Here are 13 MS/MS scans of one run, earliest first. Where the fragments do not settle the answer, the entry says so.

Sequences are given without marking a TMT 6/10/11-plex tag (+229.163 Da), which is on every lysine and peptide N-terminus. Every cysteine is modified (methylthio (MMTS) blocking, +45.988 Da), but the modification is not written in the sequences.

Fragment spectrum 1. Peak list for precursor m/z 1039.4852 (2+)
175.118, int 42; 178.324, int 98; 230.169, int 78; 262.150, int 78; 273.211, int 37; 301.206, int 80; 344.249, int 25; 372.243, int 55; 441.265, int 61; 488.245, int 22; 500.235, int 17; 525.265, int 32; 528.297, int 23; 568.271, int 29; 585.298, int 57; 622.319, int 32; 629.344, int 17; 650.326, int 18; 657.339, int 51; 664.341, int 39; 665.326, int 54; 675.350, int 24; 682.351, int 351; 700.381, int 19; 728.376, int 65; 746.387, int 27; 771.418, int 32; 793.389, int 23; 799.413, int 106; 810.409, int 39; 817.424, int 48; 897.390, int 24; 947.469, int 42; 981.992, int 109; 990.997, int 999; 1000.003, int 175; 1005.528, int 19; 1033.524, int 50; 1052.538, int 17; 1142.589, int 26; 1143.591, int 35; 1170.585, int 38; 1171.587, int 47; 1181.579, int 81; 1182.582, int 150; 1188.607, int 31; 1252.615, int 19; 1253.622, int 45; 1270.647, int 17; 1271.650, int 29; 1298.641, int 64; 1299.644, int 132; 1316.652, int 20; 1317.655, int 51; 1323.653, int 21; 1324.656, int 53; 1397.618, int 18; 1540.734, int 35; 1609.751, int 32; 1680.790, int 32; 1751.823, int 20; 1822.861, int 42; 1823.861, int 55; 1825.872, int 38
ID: AAS[+79.9663]SEAAPHHQPPPESR
Probability: 85%
Also possible: AASS[+79.9663]EAAPHHQPPPESR, 15%
Source protein: Striated muscle-specific serine/threonine-protein kinase (Speg, Q62407) | Location: 2112-2128 | Order taken from the database: S3-E5, P8-H9, P14-E15
Peak identities, taking the likeliest candidate:
175.118	y1+
262.150	y2+
488.245	y4+
585.298	y5+
682.351	y6+
810.409	y7+
947.469	y8+
1181.579	y10+
1252.615	y11+
1323.653	y12+
301.206	b1+
372.243	b2+
897.390	b7+
568.271	y5-NH3+
664.341	y6-H2O+
665.326	y6-NH3+
793.389	y7-NH3+
441.265	b3-H3PO4+
528.297	b4-H3PO4+
657.339	b5-H3PO4+
728.376	b6-H3PO4+
799.413	b7-H3PO4+
1033.524	b9-H3PO4+
1170.585	b10-H3PO4+
1298.641	b11-H3PO4+
273.211	a1+
344.249	a2+
500.235	int(PHHQ)
230.169	cleaved tag
1171.587	b10-H3PO4+ 13C

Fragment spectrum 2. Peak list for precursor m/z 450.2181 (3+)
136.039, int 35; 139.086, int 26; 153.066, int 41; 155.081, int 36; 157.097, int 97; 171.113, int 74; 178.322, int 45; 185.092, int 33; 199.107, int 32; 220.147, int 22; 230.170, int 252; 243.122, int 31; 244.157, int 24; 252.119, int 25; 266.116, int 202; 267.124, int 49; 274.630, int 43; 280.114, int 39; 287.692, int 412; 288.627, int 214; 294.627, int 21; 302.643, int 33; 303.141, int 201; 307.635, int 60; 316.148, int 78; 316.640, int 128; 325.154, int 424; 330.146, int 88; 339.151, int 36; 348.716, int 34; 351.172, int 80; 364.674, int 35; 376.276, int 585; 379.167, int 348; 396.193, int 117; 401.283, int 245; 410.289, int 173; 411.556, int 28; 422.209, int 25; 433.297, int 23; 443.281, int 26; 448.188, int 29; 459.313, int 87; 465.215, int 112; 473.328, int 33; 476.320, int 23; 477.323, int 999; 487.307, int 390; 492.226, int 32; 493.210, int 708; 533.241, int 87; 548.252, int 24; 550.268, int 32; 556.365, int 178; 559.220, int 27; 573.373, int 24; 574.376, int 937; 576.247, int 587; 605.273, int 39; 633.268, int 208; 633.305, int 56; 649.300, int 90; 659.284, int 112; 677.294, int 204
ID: CNT[+79.9663]TPTK
Probability: 90%
Also possible: CNTT[+79.9663]PTK, 10%
Source protein: Titin (Ttn, A2ASS6) | Location: 31871-31877 | Order taken from the database: T3-T4
Peak identities, taking the likeliest candidate:
376.276	y1+
477.323	y2+
574.376	y3+
287.692	y3++
379.167	b1+
493.210	b2+
459.313	y2-H2O+
556.365	y3-H2O+
576.247	b3-H3PO4+
677.294	b4-H3PO4+
351.172	a1+
465.215	a2+
171.113	int(TP-CO)
199.107	int(TP)
230.170	cleaved tag

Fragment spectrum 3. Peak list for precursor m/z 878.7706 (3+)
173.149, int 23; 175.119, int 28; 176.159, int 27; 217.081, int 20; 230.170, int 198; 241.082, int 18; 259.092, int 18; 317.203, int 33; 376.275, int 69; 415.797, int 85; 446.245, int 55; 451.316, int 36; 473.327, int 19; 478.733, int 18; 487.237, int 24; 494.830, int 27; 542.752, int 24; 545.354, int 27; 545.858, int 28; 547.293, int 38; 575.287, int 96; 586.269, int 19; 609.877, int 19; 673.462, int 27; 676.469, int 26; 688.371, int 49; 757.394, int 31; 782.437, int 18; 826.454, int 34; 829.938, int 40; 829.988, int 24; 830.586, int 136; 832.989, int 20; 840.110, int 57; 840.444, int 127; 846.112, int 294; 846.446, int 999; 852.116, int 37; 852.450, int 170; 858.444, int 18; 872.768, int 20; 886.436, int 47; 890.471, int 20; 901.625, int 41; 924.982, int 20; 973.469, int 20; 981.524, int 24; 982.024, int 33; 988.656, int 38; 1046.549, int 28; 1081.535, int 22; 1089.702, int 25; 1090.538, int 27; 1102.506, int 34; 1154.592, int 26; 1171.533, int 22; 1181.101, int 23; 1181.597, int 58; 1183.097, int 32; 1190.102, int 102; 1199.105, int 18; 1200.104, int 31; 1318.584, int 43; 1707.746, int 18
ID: SEEIS[+79.9663]ESESEETSAPKK
Probability: 95%
Source protein: Atrophin-1 (Atn1, O35126) | Location: 73-89 | Order taken from the database: E6-S7, E8-E10, P15-K16
Peak identities:
376.275	y1+
830.586	y3+
415.797	y3++
901.625	y4+
451.316	y4++
988.656	y5+
494.830	y5++
1089.702	y6+
545.354	y6++
609.877	y7++
782.437	y10++
890.471	y12++
317.203	b1+
446.245	b2+
575.287	b3+
688.371	b4+
924.982	y13-H3PO4++
981.524	y14-H3PO4++
757.394	b5-H3PO4+
886.436	b6-H3PO4+
973.469	b7-H3PO4+
1102.506	b8-H3PO4+
1318.584	b10-H3PO4+
547.293	a3+
846.112	prec-H3PO4+++
872.768	prec-H2O+++
230.170	cleaved tag
545.858	y6++ 13C
982.024	y14-H3PO4++ 13C

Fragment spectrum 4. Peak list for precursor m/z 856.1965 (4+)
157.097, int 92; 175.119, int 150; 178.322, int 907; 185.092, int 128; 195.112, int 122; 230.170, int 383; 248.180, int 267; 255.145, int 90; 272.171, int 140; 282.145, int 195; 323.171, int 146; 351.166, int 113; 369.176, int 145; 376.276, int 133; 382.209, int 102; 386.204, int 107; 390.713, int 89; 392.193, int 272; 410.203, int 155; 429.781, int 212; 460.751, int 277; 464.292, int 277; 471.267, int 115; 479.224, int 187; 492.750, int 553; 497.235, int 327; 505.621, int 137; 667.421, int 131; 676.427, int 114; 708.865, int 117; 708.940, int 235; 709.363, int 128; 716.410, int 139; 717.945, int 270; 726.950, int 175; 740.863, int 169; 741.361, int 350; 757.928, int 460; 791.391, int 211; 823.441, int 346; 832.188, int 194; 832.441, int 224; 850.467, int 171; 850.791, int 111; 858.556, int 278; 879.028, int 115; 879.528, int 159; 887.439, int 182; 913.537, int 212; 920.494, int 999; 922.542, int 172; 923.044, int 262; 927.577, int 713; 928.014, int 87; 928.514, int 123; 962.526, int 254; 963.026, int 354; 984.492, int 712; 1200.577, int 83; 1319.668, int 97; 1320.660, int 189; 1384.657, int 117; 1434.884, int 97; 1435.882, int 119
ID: RKDS[+79.9663]PPLVTPPQSPPSSQPPAM[+15.9949]TQAPR
Probability: 90%
Source protein: Smoothelin-like protein 2 (Smtnl2, Q8CI12) | Location: 262-288 | Order taken from the database: R1-D3, S4-V8, T9-Q12, P14-Q18, P20-T23, Q24-A25
Peak identities:
175.119	y1+
272.171	y2+
471.267	y4+
887.439	y8+
984.492	y9+
492.750	y9++
740.863	y14++
858.556	b3+
429.781	b3++
716.410	b8++
928.014	b12++
255.145	y2-NH3+
823.441	y8-CH4SO+
920.494	y9-CH4SO+
460.751	y9-CH4SO++
1319.668	y13-CH4SO+
708.865	y14-CH4SO++
927.577	b4-H3PO4+
464.292	b4-H3PO4++
667.421	b8-H3PO4++
1434.884	b9-H3PO4+
717.945	b9-H3PO4++
757.928	b9-H2O++
879.028	b12-H3PO4++
922.542	b13-H3PO4++
962.526	b13-H2O++
963.026	b13-NH3++
282.145	int(SPP)
323.171	int(PPQ)
369.176	int(SPPS)
410.203	int(PPQS)
497.235	int(PPSSQ)
230.170	cleaved tag
709.363	y14-CH4SO++ 13C
879.528	b12-H3PO4++ 13C
923.044	b13-H3PO4++ 13C
928.514	b12++ 13C
1435.882	b9-H3PO4+ 13C

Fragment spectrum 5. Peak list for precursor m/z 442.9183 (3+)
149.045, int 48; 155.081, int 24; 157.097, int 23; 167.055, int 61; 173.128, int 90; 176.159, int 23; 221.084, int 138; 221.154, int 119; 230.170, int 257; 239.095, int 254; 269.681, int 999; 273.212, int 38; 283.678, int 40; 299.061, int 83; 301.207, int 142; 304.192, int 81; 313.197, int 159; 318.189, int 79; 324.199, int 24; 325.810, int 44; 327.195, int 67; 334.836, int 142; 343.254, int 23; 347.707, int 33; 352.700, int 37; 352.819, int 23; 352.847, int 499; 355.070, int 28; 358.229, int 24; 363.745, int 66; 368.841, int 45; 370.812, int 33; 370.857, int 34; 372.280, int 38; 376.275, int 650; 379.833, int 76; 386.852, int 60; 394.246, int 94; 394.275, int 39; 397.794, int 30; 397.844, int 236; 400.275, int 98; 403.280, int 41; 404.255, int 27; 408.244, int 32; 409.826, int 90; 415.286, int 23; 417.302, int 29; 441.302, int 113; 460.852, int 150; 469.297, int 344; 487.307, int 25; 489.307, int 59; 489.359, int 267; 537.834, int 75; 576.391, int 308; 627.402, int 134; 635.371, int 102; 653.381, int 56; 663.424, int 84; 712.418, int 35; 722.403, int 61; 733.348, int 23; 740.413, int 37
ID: AVS[+79.9663]PSSLK
Probability: 99%
Source protein: Microtubule-associated protein (Map4, A0A0G2JFH2) | Location: 264-271 | Order taken from the database: S3-P4
Peak identities:
376.275	y1+
489.359	y2+
576.391	y3+
663.424	y4+
301.207	b1+
400.275	b2+
469.297	b3-H3PO4+
653.381	b5-H3PO4+
733.348	b5-H2O+
740.413	b6-H3PO4+
273.212	a1+
372.280	a2+
230.170	cleaved tag

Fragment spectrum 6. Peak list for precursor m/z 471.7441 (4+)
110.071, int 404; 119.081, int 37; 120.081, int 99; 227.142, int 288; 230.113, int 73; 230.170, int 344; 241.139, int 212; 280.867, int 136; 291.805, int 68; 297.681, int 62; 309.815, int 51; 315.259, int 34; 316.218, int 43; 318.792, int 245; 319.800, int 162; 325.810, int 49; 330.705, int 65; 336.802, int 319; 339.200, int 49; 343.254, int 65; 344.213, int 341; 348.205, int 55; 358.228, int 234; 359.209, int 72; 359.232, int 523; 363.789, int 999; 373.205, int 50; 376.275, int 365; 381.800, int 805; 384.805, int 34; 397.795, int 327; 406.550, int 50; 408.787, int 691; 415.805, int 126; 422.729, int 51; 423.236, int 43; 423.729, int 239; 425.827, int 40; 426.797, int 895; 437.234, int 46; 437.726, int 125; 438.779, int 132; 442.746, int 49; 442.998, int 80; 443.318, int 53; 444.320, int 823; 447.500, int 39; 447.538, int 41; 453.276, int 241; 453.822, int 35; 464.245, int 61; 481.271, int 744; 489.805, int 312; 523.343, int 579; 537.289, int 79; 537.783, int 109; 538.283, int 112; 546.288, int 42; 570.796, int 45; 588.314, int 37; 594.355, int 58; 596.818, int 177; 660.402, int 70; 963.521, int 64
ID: NHLTQFS[+79.9663]SHFK
Probability: 50%
Also possible: NHLTQFSS[+79.9663]HFK, 25%; NHLT[+79.9663]QFSSHFK, 20%
Source protein: Glycogen debranching enzyme (Agl, F8VPN4) | Location: 865-875
Peak identities, taking the likeliest candidate:
376.275	y1+
523.343	y2+
660.402	y3+
330.705	y3++
344.213	b1+
481.271	b2+
241.139	b2++
594.355	b3+
297.681	b3++
348.205	b4++
963.521	y6-H3PO4+
596.818	y8-H3PO4++
464.245	b2-NH3+
339.200	b4-H2O++
316.218	a1+
453.276	a2+
110.071	imm H
120.081	imm F
230.170	cleaved tag

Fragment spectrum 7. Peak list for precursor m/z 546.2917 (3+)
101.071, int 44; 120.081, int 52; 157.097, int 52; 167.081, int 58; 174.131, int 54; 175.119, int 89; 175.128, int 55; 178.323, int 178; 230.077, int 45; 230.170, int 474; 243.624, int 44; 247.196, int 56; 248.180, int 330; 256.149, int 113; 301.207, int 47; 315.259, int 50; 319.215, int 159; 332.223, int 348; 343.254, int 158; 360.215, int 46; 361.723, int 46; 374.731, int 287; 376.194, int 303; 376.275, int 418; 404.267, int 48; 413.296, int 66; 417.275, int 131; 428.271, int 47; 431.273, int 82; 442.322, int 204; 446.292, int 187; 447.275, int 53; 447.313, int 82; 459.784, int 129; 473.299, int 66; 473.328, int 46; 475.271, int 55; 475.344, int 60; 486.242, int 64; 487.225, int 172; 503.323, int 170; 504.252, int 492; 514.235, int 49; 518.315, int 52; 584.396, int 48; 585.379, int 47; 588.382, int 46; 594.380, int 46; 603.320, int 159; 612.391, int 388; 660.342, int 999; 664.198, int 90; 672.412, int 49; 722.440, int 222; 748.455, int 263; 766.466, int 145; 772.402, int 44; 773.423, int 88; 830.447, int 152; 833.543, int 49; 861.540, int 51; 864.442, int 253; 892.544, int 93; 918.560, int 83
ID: LVTS[+79.9663]PGLGVQGSGR
Probability: 80%
Also possible: LVT[+79.9663]SPGLGVQGSGR, 15%
Source protein: Immunoglobulin-like and fibronectin type III domain-containing protein 1 (Igfn1, Q3KNY0) | Location: 1031-1044
Peak identities, taking the likeliest candidate:
175.119	y1+
376.194	y4+
504.252	y5+
603.320	y6+
660.342	y7+
773.423	y8+
830.447	y9+
343.254	b1+
442.322	b2+
864.442	b6+
486.242	y5-H2O+
487.225	y5-NH3+
243.624	y5-H2O++
612.391	b4-H3PO4+
766.466	b6-H3PO4+
315.259	a1+
157.097	int(GV)
101.071	imm Q
230.170	cleaved tag

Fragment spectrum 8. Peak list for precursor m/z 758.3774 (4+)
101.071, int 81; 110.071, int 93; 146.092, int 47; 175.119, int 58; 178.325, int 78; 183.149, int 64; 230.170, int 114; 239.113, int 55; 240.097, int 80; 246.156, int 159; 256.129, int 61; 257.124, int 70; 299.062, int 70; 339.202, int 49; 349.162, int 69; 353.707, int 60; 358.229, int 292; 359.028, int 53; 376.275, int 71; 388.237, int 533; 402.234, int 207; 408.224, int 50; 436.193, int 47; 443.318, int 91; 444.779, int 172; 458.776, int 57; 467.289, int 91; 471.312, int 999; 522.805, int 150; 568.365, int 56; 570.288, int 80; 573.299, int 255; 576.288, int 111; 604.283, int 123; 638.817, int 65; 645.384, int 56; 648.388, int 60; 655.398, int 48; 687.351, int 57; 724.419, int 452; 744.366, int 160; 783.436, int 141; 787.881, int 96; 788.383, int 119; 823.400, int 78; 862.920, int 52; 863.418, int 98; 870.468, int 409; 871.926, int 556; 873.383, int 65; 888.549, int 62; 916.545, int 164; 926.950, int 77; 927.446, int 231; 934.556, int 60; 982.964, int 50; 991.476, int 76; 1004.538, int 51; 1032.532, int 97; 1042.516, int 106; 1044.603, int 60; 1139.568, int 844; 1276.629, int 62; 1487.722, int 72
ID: QIPSS[+79.9663]PLQQPASPNHPGDSPLPTEAR
Probability: 98%
Source protein: Supervillin (Svil, Q8K4L3) | Location: 230-255 | Order taken from the database: S5-L7, P13-N14, G17-D18, P20-L21, P22-E24
Peak identities:
175.119	y1+
246.156	y2+
573.299	y5+
783.436	y7+
870.468	y8+
1042.516	y10+
1139.568	y11+
570.288	y11++
1276.629	y12+
638.817	y12++
1487.722	y14+
744.366	y14++
787.881	y15++
823.400	y16++
871.926	y17++
358.229	b1+
471.312	b2+
568.365	b3+
655.398	b4+
1032.532	b7+
862.920	y17-H2O++
863.418	y17-NH3++
926.950	y18-H2O++
927.446	y18-NH3++
991.476	y19-NH3++
724.419	b5-H3PO4+
934.556	b7-H3PO4+
443.318	a2+
1004.538	a7+
256.129	int(PAS)
257.124	int(QQ)
339.202	int(PLQ)
349.162	int(PNH)
436.193	int(SPNH)
604.283	int(PASPNH)
101.071	imm Q
110.071	imm H
230.170	cleaved tag
788.383	y15++ 13C

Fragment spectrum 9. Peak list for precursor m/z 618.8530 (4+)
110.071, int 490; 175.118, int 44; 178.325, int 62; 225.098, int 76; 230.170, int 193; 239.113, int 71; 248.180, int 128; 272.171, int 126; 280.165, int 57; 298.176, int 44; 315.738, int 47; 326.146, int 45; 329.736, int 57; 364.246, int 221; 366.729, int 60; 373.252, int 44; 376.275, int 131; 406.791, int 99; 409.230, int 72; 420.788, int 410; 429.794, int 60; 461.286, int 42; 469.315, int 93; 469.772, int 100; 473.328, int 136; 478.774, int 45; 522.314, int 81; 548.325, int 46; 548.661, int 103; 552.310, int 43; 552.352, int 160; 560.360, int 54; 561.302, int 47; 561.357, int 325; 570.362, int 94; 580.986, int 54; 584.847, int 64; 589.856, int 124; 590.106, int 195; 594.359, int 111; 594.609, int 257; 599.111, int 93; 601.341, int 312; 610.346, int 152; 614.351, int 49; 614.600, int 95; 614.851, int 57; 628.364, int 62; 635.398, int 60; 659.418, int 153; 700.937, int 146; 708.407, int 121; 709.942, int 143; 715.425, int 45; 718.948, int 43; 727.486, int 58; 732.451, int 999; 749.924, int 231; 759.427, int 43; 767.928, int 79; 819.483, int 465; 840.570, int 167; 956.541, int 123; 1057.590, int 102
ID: AKS[+79.9663]LPPSPVTHSPLLHPR
Probability: 98%
Source protein: Obscurin (Obscn, A2AAJ9) | Location: 7754-7771 | Order taken from the database: A1-K2, S3-L4, P5-S7, P8-V9
Peak identities:
175.118	y1+
272.171	y2+
409.230	y3+
522.314	y4+
635.398	y5+
732.451	y6+
366.729	y6++
819.483	y7+
956.541	y8+
478.774	y8++
1057.590	y9+
767.928	y14++
329.736	b2++
469.772	b4++
610.346	b7++
708.407	b9++
580.986	b12+++
715.425	y6-NH3+
727.486	b3-H3PO4+
364.246	b3-H3PO4++
840.570	b4-H3PO4+
420.788	b4-H3PO4++
469.315	b5-H3PO4++
561.357	b7-H3PO4++
601.341	b7-H2O++
659.418	b9-H3PO4++
709.942	b10-H3PO4++
749.924	b10-H2O++
594.359	prec-H3PO4++++
614.351	prec-H2O++++
614.600	prec-NH3++++
225.098	int(HS)
239.113	int(TH)
280.165	int(PVT-H2O)
298.176	int(PVT)
326.146	int(THS)
461.286	int(PLLH)
110.071	imm H
230.170	cleaved tag
594.609	prec-H3PO4++++ 13C
614.851	prec-NH3++++ 13C

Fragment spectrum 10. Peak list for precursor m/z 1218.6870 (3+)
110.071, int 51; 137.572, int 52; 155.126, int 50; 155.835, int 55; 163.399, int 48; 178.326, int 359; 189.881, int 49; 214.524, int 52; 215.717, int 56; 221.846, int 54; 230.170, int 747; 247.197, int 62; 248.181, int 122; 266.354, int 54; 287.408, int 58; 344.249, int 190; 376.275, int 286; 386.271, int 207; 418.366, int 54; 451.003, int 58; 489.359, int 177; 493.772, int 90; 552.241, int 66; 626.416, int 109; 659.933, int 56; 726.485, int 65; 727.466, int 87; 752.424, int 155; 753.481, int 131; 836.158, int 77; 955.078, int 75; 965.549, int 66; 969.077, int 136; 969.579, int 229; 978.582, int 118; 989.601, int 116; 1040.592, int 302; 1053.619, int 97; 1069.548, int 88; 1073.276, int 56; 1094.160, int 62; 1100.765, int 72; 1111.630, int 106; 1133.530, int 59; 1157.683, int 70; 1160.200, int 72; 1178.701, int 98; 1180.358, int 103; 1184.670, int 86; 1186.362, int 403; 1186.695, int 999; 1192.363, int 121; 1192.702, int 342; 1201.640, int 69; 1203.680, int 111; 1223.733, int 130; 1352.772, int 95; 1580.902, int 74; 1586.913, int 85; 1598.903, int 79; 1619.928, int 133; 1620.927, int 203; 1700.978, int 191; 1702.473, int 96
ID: RPAS[+79.9663]EPHVVPQAVKPAVIQAPSETHIK
Probability: 90%
Source protein: Titin (Ttn, A2ASS6) | Location: 753-779 | Order taken from the database: P2-V9, P10-K14, P15-V17, I18-Q19, P21-E23
Peak identities:
376.275	y1+
489.359	y2+
626.416	y3+
727.466	y4+
1040.592	y7+
1111.630	y8+
1352.772	y10+
1619.928	y13+
1186.695	y18++
386.271	b1+
752.424	b5-H3PO4+
493.772	b7-H3PO4++
1184.670	b9-H3PO4+
969.077	b14-H3PO4++
552.241	int(PSETH)
753.481	int(PQAVK)
110.071	imm H
230.170	cleaved tag
969.579	b14-H3PO4++ 13C
1620.927	y13+ 13C

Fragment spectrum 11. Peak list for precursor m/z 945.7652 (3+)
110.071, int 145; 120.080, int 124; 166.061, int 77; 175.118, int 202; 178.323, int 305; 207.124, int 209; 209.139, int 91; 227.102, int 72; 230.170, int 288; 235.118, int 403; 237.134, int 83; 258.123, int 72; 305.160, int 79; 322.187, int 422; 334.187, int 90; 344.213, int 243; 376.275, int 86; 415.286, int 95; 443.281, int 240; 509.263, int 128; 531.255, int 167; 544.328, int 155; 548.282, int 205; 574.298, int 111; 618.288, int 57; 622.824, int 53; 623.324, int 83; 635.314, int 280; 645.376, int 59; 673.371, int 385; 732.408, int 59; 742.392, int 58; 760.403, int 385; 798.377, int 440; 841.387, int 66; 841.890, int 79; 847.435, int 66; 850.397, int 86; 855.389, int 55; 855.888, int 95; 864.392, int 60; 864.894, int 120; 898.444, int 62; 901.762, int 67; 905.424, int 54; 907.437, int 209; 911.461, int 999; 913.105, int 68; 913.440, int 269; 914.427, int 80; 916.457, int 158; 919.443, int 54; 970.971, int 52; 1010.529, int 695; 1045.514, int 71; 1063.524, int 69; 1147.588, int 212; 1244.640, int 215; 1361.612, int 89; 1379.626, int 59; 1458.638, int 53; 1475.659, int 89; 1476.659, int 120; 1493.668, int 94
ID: NVTESSS[+79.9663]FSGGDNPHVLYSPEFR
Probability: 85%
Also possible: NVTESSSFS[+79.9663]GGDNPHVLYSPEFR, 15%
Source protein: Myelin-associated glycoprotein (Mag, P20917) | Location: 541-563 | Order taken from the database: S7-N13, P20-E21
Peak identities, taking the likeliest candidate:
175.118	y1+
322.187	y2+
548.282	y4+
635.314	y5+
798.377	y6+
911.461	y7+
1010.529	y8+
1147.588	y9+
574.298	y9++
1244.640	y10+
622.824	y10++
344.213	b1+
443.281	b2+
544.328	b3+
673.371	b4+
760.403	b5+
847.435	b6+
305.160	y2-NH3+
531.255	y4-NH3+
618.288	y5-NH3+
742.392	b5-H2O+
916.457	b7-H3PO4+
1063.524	b8-H3PO4+
1379.626	b12-H3PO4+
1493.668	b13-H3PO4+
864.392	b15-H3PO4++
415.286	a2+
645.376	a4+
732.408	a5+
913.105	prec-H3PO4+++
207.124	int(PH-CO)
209.139	int(HV-CO)
227.102	int(PE)
235.118	int(PH)
237.134	int(HV)
334.187	int(PHV)
110.071	imm H
120.080	imm F
230.170	cleaved tag
864.894	b15-H3PO4++ 13C

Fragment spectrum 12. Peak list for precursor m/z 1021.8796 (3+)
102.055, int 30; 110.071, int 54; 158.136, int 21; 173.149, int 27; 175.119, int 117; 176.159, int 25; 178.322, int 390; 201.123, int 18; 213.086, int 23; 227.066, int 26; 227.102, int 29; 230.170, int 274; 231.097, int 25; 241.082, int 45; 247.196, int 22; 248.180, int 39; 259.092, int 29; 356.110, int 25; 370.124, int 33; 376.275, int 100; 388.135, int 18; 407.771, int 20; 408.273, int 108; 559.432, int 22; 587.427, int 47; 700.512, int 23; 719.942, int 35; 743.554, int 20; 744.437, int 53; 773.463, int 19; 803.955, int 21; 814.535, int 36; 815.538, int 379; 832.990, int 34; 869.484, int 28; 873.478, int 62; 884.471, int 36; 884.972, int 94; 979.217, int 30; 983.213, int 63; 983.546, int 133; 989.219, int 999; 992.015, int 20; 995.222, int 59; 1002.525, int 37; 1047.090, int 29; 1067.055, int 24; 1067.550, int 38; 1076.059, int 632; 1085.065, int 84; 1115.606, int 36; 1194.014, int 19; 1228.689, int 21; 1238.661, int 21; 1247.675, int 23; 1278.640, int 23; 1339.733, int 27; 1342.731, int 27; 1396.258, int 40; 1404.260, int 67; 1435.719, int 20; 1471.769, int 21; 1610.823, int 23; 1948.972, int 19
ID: KLDPAQSAS[+79.9663]RENLLEEQGSIALR
Probability: 85%
Also possible: KLDPAQS[+79.9663]ASRENLLEEQGSIALR, 10%
Source protein: Spectrin alpha chain, non-erythrocytic 1 (Sptan1, P16546) | Location: 1023-1045 | Order taken from the database: P4-R10, Q17-L22
Peak identities, taking the likeliest candidate:
175.119	y1+
744.437	y7+
873.478	y8+
1002.525	y9+
1115.606	y10+
1228.689	y11+
1342.731	y12+
1471.769	y13+
587.427	b1+
700.512	b2+
815.538	b3+
408.273	b3++
884.471	y16-H3PO4++
992.015	y18-H3PO4++
1076.059	y20-H3PO4++
869.484	b12-H3PO4++
1047.090	b15-H3PO4++
1247.675	b19-H3PO4++
1339.733	b21-H3PO4++
1396.258	b22-H3PO4++
559.432	a1+
989.219	prec-H3PO4+++
201.123	int(SI)
213.086	int(DP)
231.097	int(EE-CO)
241.082	int(EE-H2O)
259.092	int(EE)
102.055	imm E
230.170	cleaved tag

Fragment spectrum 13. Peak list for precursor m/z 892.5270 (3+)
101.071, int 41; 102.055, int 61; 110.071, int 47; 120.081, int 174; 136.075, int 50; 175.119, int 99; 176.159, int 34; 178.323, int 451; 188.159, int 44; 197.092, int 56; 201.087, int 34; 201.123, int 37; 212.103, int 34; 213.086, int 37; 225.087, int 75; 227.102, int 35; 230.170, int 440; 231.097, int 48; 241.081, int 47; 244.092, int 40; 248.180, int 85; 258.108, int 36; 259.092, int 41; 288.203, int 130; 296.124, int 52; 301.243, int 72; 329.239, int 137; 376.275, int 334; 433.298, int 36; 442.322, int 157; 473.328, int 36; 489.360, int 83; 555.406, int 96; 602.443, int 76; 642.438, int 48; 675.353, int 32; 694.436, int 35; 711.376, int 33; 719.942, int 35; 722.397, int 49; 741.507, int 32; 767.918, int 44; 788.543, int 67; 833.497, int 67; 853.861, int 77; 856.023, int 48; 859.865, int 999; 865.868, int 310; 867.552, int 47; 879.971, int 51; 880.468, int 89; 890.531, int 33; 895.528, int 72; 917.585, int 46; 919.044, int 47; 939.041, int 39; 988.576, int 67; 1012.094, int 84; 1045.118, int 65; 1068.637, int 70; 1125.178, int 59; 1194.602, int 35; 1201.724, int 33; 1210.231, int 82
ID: VLISVGS[+79.9663]YKSSVESVLIK
Probability: 95%
Source protein: Guanine nucleotide exchange protein SMCR8 (Smcr8, Q3UMB5) | Location: 410-427 | Order taken from the database: G6-S7, Y8-V12, S14-V15
Peak identities:
376.275	y1+
489.360	y2+
602.443	y3+
788.543	y5+
917.585	y6+
856.023	y11++
329.239	b1+
442.322	b2+
555.406	b3+
642.438	b4+
741.507	b5+
890.531	y12-H3PO4++
919.044	y13-H3PO4++
1012.094	y15-H3PO4++
1068.637	y16-H3PO4++
1125.178	y17-H3PO4++
867.552	b7-H3PO4+
694.436	b9-H3PO4++
895.528	b13-H3PO4++
939.041	b14-H3PO4++
988.576	b15-H3PO4++
1045.118	b16-H3PO4++
301.243	a1+
859.865	prec-H3PO4+++
201.123	int(IS)
102.055	imm E
136.075	imm Y
230.170	cleaved tag

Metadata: Organism: Mus musculus. The proteins were cleaved with trypsin. Acquisition instrument: Orbitrap Fusion Lumos.